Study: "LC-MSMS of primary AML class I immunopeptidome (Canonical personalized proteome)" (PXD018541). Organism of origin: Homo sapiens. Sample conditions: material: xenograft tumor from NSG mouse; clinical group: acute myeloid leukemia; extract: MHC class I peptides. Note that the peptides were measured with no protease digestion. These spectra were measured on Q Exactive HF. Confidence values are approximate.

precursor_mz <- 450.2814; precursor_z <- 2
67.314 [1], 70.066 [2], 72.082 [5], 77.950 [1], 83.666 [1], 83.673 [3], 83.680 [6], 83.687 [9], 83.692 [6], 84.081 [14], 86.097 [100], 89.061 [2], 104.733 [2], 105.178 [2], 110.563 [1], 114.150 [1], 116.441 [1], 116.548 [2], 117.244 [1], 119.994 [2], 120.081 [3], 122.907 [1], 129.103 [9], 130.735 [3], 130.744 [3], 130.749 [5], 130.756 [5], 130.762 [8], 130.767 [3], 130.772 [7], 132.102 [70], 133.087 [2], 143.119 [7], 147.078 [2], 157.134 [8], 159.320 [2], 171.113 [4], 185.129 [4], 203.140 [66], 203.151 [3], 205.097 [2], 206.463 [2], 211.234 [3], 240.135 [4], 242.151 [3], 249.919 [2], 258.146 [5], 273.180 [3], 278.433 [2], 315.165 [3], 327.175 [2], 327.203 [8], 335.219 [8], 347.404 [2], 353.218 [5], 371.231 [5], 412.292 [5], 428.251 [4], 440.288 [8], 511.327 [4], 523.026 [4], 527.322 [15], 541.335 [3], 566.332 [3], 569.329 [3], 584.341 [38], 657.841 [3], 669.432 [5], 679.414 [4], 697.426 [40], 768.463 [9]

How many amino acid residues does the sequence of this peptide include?
Number of residues: 9.

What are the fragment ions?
[(132.10, "y1 +L"), (203.14, "y2 +A"), (258.15, "b2 +KE"), (371.23, "b3 +L"), (428.25, "b4 +G"), (527.32, "b5 +V"), (584.34, "b6 +G"), (697.43, "b7 +I"), (768.46, "b8 +A"), (185.13, "y2-H2O"), (240.14, "b2-H2O"), (353.22, "b3-H2O"), (566.33, "b6-H2O"), (679.41, "b7-H2O"), (669.43, "a7"), (143.12, "LG-CO internal"), (171.11, "LG internal"), (242.15, "GIA internal"), (327.20, "LGVG internal"), (72.08, "Imm-V"), (84.08, "Imm-K-NH3"), (86.10, "Imm-L/I")]

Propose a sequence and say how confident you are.
KELGVGIAL
Conf.: 0.99